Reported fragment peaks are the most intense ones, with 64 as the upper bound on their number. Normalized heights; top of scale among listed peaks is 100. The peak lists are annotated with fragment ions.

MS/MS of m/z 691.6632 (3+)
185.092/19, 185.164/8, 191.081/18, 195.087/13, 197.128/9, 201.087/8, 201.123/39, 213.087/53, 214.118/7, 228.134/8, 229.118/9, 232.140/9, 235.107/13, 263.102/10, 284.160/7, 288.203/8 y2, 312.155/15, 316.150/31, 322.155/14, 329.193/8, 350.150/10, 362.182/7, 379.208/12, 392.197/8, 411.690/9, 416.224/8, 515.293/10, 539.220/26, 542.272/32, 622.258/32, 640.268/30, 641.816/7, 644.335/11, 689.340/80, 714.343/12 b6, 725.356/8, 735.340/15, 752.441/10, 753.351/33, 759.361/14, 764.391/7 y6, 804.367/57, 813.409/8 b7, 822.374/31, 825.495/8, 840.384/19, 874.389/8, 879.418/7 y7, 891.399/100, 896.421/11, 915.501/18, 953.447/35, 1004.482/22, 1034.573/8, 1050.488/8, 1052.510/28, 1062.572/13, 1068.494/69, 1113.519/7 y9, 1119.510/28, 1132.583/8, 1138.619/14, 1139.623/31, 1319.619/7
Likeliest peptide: REDEALVM(ox)SFDEFEAIR
Estimated confidence: strong
Modified residues: oxidation on M8
Precursor mass error: +7.6 ppm
Backbone bonds with an ion: 6 of 16
Protein match: UPF0251 protein CT1277 (CT1277, Q8KCY0)
Residues: 27-43
Protein's organism: Chlorobaculum tepidum
Order not shown by the fragments: R1-L6, S9-F10, E12-A15, I16-R17

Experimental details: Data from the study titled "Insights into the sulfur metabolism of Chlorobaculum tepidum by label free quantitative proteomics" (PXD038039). The material is from Chlorobaculum tepidum TLS. Experimental condition: material: whole cell lysate; time: 20 hours post incubation. Digest: trypsin. Fragmentation mode: HCD.